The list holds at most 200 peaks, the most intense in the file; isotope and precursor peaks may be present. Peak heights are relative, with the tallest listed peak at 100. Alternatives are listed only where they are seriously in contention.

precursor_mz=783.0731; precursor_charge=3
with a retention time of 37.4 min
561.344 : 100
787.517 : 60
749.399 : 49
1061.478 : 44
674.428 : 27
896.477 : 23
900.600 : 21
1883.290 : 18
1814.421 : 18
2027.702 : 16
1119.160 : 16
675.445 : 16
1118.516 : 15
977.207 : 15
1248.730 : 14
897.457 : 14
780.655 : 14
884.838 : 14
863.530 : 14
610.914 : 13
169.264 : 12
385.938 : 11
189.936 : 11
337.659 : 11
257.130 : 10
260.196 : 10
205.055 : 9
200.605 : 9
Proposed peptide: SSFC(+57.02)ITHEVGAEEILLGMLLK - probable, 90%
Modified residues: carbamidomethylation on C4 | Molecular formula: C104H171N25O32S2 | Calculated monoisotopic mass: 2346.1963 Da | Mass error: +0.5 ppm | Share of listed intensity explained: 46% | Measured neutral mass: 2346.197 Da | Residues whose order the peaks leave open: S1-V9, A11-E13, G17-L19, L20-K21
Fragment ions:
260.196 → y(2)
561.344 → y(5)
674.428 → y(6)
787.517 → y(7)
900.600 → y(8)
1061.478 → b(9)
1118.516 → b(10)

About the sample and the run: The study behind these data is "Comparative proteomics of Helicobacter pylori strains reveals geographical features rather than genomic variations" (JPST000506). Recorded for this sample: organism: Helicobacter pylori. Digestion of the proteins employed trypsin.